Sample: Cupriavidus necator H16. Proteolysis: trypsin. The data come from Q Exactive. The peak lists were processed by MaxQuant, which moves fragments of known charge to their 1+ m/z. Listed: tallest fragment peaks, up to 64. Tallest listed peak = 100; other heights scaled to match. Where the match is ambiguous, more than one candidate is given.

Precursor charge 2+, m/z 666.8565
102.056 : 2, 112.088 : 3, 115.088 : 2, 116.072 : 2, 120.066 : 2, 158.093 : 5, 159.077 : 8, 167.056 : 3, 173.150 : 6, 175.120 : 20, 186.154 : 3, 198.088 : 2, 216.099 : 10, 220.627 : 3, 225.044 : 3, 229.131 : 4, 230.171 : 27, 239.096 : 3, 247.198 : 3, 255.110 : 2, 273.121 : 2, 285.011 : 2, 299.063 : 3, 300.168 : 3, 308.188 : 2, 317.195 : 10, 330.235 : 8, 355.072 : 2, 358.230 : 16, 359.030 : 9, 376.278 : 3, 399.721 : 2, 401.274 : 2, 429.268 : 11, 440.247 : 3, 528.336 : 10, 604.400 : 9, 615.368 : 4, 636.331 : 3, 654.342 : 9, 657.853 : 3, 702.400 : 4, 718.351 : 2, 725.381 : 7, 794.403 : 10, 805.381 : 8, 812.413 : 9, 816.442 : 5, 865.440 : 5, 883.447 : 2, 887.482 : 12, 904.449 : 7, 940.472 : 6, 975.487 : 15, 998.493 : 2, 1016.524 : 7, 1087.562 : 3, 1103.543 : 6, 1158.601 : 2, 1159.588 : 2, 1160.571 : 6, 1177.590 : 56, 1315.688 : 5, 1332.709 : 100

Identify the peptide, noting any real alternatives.
[TMT6plex]-QAVSSNAEAAR 99%

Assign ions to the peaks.
175.120 is y1+, 317.195 is y3+, 718.351 is y7+, 805.381 is y8+, 904.449 is y9+, 975.487 is y10+, 358.230 is b1+, 429.268 is b2+, 528.336 is b3+, 615.368 is b4+, 702.400 is b5+, 816.442 is b6+, 887.482 is b7+, 1016.524 is b8+, 1087.562 is b9+, 1158.601 is b10+, 158.093 is y1-NH3+, 229.131 is y2-NH3+, 300.168 is y3-NH3+, 330.235 is a1+, 401.274 is a2+, 657.853 is p-H2O++, 1332.709 is p+, 255.110 is int SNA-H2O, 273.121 is int SNA, 102.056 is E immonium, 112.088 is R-NH3 immonium, 230.171 is tag ion

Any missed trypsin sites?
No, none.

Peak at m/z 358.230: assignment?
m/z 358.230: b1+, the first residue (Q), charge 1+.